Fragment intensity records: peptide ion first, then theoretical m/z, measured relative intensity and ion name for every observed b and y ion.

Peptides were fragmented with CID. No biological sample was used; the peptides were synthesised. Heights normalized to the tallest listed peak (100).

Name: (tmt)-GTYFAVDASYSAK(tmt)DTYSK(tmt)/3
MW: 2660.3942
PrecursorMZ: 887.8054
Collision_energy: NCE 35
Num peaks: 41
287.192 2 b1
376.276 11 y1
388.239 6 b2
463.308 8 y2
551.303 9 b3
600.355 6 y6^2
626.371 11 y3
635.874 8 y7^2
679.390 14 y8^2
698.371 13 b4
727.419 45 y4
760.922 7 y9^2
769.408 16 b5
804.438 11 y10^2
839.956 100 y11^2
842.446 17 y5
868.477 20 b6
897.470 8 y12^2
910.485 15 b13^2
947.004 13 y13^2
967.999 73 b14^2
982.522 17 y14^2
983.504 53 b7
1018.522 9 b15^2
1054.541 7 b8
1056.057 13 y15^2
1100.054 13 b16^2
1137.588 14 y16^2
1141.573 6 b9
1143.570 7 b17^2
1188.112 7 y17^2
1199.704 6 y6
1270.741 4 y7
1304.636 2 b10
1357.773 6 y8
1391.668 2 b11
1462.705 1 b12
1520.836 2 y9
1607.868 2 y10
1678.905 2 y11
1793.932 1 y12

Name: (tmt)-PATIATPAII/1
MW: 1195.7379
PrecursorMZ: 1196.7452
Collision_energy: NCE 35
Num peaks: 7
398.260 3 b2
499.308 12 b3
612.392 23 b4
683.429 38 b5
784.477 100 b6
952.567 18 b8
1065.651 74 b9

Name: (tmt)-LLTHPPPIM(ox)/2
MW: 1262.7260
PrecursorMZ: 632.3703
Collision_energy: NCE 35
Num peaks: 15
343.254 3 b1
347.726 2 b4^2
376.190 6 y3
396.252 1 b5^2
444.779 2 b6^2
456.338 3 b2
473.243 10 y4
493.305 3 b7^2
549.847 18 b8^2
557.386 11 b3
570.296 100 y5
694.445 99 b4
791.498 3 b5
921.486 2 y8
1098.687 1 b8

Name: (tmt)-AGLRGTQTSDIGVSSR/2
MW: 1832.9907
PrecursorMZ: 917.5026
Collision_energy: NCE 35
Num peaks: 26
301.207 1 b1
358.229 1 b2
471.313 1 b3
505.273 3 y5
608.828 10 b10^2
618.357 99 y6
627.414 5 b4
665.370 1 b11^2
682.350 1 y13^2
684.435 1 b5
693.881 6 b12^2
733.384 2 y7
743.415 4 b13^2
767.403 2 y15^2
786.931 3 b14^2
820.416 2 y8
830.447 5 b15^2
1014.589 2 b8
1101.621 1 b9
1207.591 7 y12
1216.648 100 b10
1329.732 3 b11
1386.754 1 b12
1485.822 3 b13
1572.854 1 b14
1659.886 3 b15

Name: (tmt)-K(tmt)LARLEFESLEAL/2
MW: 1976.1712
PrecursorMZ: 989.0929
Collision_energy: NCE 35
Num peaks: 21
585.392 7 b6^2
587.428 6 b1
658.926 3 b7^2
695.882 1 y12^2
700.512 4 b2
723.448 21 b8^2
766.964 12 b9^2
771.549 2 b3
808.409 2 y7
823.506 23 b10^2
888.027 100 b11^2
923.546 46 b12^2
927.650 2 b4
1040.734 1 b5
1169.777 4 b6
1206.636 1 y10
1277.674 2 y11
1316.845 2 b7
1390.758 3 y12
1445.888 2 b8
1532.920 1 b9

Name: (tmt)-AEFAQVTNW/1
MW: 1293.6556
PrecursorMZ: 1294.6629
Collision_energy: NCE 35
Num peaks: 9
430.250 14 b2
577.318 24 b3
647.315 2 y5
648.355 33 b4
776.414 100 b5
875.482 95 b6
976.530 43 b7
994.463 1 y8
1090.573 65 b8

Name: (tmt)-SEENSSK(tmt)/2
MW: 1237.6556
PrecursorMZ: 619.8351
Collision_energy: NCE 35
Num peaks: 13
317.202 39 b1
332.695 3 y4^2
376.276 56 y1
446.245 85 b2
463.308 36 y2
550.340 41 y3
575.287 85 b3
664.383 100 y4
689.330 37 b4
776.362 34 b5
793.425 98 y5
863.394 24 b6
922.468 57 y6

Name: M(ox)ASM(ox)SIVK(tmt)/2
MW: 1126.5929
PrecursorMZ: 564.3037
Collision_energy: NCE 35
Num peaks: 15
219.080 8 b2
306.112 4 b3
338.234 2 y4^2
376.276 71 y1
453.147 8 b4
455.267 14 y6^2
475.344 100 y2
490.786 8 y7^2
540.179 16 b5
588.428 20 y3
653.263 24 b6
675.460 27 y4
752.332 22 b7
822.496 14 y5
909.528 8 y6

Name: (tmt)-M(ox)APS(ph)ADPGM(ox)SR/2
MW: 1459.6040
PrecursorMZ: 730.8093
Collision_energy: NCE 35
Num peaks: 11
377.206 3 b1
448.243 8 b2
545.295 3 b3
563.261 100 y5
678.288 2 y6
712.294 8 b4
749.325 3 y7
783.331 1 b5
898.358 52 b6
916.323 2 y8
1013.376 4 y9

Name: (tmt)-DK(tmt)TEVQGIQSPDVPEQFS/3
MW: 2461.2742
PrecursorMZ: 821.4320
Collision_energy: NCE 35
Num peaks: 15
580.340 1 b6^2
607.272 25 y5
608.851 1 b7^2
665.393 6 b8^2
706.341 1 y6
729.422 11 b9^2
772.938 14 b10^2
803.503 4 b3
878.978 5 b12^2
918.420 5 y8
928.512 100 b13^2
1005.452 3 y9
1041.560 2 b15^2
1105.589 5 b16^2
1133.511 2 y10

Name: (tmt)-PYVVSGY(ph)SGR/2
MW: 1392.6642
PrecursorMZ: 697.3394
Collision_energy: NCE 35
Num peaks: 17
232.140 1 y2
319.172 2 y3
490.286 19 b2
534.232 2 y9^2
562.202 5 y4
589.355 36 b3
619.224 15 y5
688.423 100 b4
706.256 20 y6
775.455 10 b5
805.324 32 y7
832.477 4 b6
904.392 17 y8
1067.456 6 y9
1075.506 6 b7
1162.538 3 b8
1219.560 11 b9

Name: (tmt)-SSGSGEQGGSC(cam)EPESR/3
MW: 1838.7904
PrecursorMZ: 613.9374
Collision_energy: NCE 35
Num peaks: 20
244.627 4 y4^2
262.151 13 y2
389.163 7 y6^2
391.194 4 y3
432.679 27 y7^2
461.256 16 b3
488.246 100 y4
489.701 56 y9^2
548.288 36 b4
553.730 36 y10^2
605.309 89 b5
690.278 2 y13^2
734.352 27 b6
777.320 22 y6
862.410 20 b7
864.352 13 y7
919.432 7 b8
921.373 11 y8
978.395 11 y9
1063.485 9 b10

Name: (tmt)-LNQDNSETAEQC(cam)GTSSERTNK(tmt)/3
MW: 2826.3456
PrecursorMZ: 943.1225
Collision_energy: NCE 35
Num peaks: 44
343.254 8 b1
374.237 9 y4^2
376.276 5 y1
438.759 2 y5^2
457.297 9 b2
482.275 4 y6^2
490.319 3 y2
525.791 4 y7^2
576.315 2 y8^2
585.356 6 b3
591.366 10 y3
604.825 7 y9^2
684.841 11 y10^2
700.383 64 b4
747.467 4 y4
748.870 49 y11^2
813.391 8 y12^2
814.426 12 b5
848.910 10 y13^2
876.510 4 y5
899.434 41 y14^2
901.458 12 b6
963.542 5 y6
1007.471 5 y16^2
1030.500 18 b7
1050.574 3 y7
1064.492 100 y17^2
1119.000 4 b18^2
1122.006 9 y18^2
1131.548 8 b8
1169.524 7 b19^2
1186.035 10 y19^2
1202.585 12 b9
1208.643 6 y9
1226.546 17 b20^2
1243.057 52 y20^2
1331.628 24 b10
1368.674 6 y10
1459.686 6 b11
1496.732 3 y11
1619.717 3 b12
1625.775 2 y12
1696.812 2 y13
1797.860 2 y14